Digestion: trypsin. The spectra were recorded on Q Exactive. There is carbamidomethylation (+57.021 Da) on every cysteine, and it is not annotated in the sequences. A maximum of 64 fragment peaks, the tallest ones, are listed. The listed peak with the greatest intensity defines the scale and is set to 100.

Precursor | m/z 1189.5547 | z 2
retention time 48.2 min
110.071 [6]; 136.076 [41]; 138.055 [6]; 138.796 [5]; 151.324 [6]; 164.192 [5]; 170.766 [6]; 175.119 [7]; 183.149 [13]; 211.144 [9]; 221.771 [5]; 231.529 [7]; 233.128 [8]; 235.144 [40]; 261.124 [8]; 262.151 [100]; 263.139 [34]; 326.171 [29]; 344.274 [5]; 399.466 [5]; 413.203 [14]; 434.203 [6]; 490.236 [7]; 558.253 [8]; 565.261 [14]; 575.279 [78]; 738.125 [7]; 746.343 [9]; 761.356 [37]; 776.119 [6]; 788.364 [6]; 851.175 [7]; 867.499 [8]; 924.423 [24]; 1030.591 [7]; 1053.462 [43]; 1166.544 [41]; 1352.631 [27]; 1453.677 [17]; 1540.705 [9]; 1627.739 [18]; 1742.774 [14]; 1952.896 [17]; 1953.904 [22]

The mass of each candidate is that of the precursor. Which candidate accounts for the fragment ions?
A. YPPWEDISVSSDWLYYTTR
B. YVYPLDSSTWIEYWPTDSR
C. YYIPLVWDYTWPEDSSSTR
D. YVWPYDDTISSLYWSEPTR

B

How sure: almost certain
Ions assigned:
175.119: y1
262.151: y2
575.279: y5
761.356: y6
924.423: y7
1053.462: y8
1166.544: y9
1352.631: y10
1453.677: y11
1540.705: y12
1627.739: y13
1742.774: y14
1952.896: y16
263.139: b2
558.253: y5-NH3
235.144: a2
183.149: int(PL-CO)
211.144: int(PL)
233.128: int(YP-CO)
261.124: int(YP)
326.171: int(PLD)
413.203: int(PLDS)
136.076: Imm-Y
1953.904: y16 M+1